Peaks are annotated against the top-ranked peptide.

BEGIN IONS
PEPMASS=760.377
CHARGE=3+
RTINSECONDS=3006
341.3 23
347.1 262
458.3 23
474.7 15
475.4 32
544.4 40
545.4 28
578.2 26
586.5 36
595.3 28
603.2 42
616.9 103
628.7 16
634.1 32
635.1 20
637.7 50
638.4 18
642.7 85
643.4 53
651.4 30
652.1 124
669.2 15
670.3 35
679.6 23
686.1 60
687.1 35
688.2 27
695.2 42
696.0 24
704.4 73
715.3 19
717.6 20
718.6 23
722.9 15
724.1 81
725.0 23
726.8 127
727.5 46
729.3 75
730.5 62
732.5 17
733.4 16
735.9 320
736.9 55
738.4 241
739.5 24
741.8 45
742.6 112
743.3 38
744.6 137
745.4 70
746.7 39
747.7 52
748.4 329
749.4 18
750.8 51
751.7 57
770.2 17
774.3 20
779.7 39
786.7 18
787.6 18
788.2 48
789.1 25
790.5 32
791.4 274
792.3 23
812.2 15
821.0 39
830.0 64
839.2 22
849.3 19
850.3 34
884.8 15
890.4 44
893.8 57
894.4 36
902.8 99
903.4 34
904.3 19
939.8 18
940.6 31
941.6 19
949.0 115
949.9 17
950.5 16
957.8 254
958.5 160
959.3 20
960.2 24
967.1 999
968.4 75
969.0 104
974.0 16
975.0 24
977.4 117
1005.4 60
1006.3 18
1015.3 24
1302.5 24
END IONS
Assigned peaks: 347.1 y(3) +PPK[+6.0201] | 603.2 y(5) +QQ | 704.4 y(6) +T | 791.4 y(7) +S | 890.4 y(8) +V | 977.4 y(9) +S | 1005.4 b(9) | 595.3 b(11)++ +PS | 1302.5 b(12) +I | 652.1 b(12)++ | 744.6 b(14)++ +SV | 902.8 b(17)++ +STQ | 967.1 b(18)++ +Q | 642.7 b(12)-H2O++ | 735.9 b(14)-H2O++ | 957.8 b(18)-H2O++ | 792.3 y(7) isotope | 1006.3 b(9) isotope
Best hit: METTHSFGNPSISVSTQQPPK[+6.0201]
Estimated probability: 0.99
PTMs: a heavy SILAC label on K21; Chemical formula: C91[13C]6H153N27O34S; Cleavages seen: 9 of 20; Protein: Lipoma-preferred partner homolog (Lpp, Q8BFW7); Position in protein: 23-43; Organism: Mus musculus; Residues the ladder does not order: M1-N9, P10-S11, P19-K21

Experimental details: Material from Mus musculus was analysed. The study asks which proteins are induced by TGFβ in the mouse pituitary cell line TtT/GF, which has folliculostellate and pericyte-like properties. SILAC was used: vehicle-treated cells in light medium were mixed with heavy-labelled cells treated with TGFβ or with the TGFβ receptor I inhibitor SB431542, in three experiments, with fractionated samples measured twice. Digested with trypsin. Measurements were performed with LTQ Orbitrap as the instrument. MS2 resolution: low (0.5 m/z tolerance).